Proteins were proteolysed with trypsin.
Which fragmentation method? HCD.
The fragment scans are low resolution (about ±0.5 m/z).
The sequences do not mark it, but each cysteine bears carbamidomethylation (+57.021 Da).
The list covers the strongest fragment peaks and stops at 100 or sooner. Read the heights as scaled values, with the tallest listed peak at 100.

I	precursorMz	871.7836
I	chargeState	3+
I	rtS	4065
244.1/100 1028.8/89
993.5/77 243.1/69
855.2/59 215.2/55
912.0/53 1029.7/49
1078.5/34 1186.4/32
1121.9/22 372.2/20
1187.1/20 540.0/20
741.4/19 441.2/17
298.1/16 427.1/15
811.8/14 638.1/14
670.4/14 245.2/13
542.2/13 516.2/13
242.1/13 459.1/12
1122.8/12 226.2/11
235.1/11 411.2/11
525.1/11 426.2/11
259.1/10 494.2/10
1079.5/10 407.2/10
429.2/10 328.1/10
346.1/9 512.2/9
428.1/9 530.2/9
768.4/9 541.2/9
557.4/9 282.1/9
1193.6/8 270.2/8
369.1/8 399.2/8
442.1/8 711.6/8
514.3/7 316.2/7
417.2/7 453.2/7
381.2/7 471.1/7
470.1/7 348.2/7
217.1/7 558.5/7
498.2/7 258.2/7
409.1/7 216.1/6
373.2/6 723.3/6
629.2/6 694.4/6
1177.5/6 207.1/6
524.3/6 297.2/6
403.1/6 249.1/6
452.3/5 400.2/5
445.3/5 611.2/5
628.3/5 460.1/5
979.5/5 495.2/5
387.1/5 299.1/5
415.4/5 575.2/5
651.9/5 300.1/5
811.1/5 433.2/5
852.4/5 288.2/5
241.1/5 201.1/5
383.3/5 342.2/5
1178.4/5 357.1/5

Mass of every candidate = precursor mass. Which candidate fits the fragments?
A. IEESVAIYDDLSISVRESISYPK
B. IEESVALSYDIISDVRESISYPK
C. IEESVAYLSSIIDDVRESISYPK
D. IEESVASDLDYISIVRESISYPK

Candidate C.

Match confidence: very high
Interpreted peaks: y2 at 244.1, y18++ at 1028.8, y17++ at 993.5, b2 at 243.1, y15++ at 855.2, a2 at 215.2, y9 at 1078.5, y21++ at 1186.4, y20++ at 1121.9, b3 at 372.2, y9++ at 540.0, b4-H2O at 441.2, y14++ at 811.8, b4 at 459.1, y4 at 494.2, y3 at 407.2, b14++ or y13++ at 768.4, y10 at 1193.6, b3 isotope at 373.2, b6 at 629.2, y6 at 694.4, y8 at 979.5